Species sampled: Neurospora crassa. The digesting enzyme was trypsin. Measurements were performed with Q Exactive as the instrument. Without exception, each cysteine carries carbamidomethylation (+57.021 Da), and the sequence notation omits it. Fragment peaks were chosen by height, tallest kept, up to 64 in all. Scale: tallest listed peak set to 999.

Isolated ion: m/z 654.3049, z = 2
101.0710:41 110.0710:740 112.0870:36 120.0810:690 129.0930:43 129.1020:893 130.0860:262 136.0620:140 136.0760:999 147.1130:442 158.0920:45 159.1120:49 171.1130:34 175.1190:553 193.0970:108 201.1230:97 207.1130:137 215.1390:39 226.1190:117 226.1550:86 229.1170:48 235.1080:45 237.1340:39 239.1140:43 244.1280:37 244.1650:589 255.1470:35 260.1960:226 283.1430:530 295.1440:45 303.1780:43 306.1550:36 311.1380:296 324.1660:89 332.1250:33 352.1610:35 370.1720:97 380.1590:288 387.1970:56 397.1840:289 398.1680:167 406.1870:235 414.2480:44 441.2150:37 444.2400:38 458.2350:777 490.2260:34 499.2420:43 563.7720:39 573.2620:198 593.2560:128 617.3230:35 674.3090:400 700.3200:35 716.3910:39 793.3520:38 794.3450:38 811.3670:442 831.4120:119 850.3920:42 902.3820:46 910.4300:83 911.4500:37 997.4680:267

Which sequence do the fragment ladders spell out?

Converting the precursor at m/z 654.3049 (2+) to neutral mass gives 1306.595 Da.

y series, read from the C-terminus, starting from water plus a proton (19.018):
y1 175.1190: +156.1012 = R
y3 387.1970: +212.0780 = a gap consistent with D + P
y4 458.2350: +71.0380 = A
y5 573.2620: +115.0270 = D
y6 674.3090: +101.0470 = T
y7 811.3670: +137.0580 = H
y8 910.4300: +99.0630 = V
y9 997.4680: +87.0380 = S
Beyond the last y ion, up to the whole peptide (MH+): 310.13 = a gap consistent with F + Y

b ladder as read from the N-terminus, with a proton (1.007) as the base:
b2 311.1380: +310.1307 = a gap consistent with F + Y
b3 398.1680: +87.0300 = S

These steps get as far as {310.1307}SVHTDA{212.0780}R, leaving the gaps open.

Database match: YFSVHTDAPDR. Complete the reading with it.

310.1307 Da is YF, whose residues add up to 310.132.
212.0780 Da is PD, whose residues add up to 212.080.
The peptide's calculated mass is 1306.594 Da.

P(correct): 0.99
Ion assignments: immonium Y 136.0760 | y4 458.2350 | immonium H 110.0710 | immonium F 120.0810 | y1 175.1190 | a2 283.1430 | y7 811.3670 | y6 674.3090 | b2 311.1380 | y7-18^2+ 397.1840 | b3-18 380.1590 | y9 997.4680 | y7^2+ 406.1870 | y5 573.2620 | b3 398.1680 | FS-28 internal 207.1130 | a3 370.1720 | SVH internal 324.1660 | y8 910.4300 | y3 387.1970 | FS internal 235.1080 | y1-17 158.0920 | HT internal 239.1140 | y9^2+ 499.2420 | VH internal 237.1340 | y10-18^2+ 563.7720 | y7-18 793.3520 | y7-17 794.3450 | immonium R-17 112.0870 | SVH-18 internal 306.1550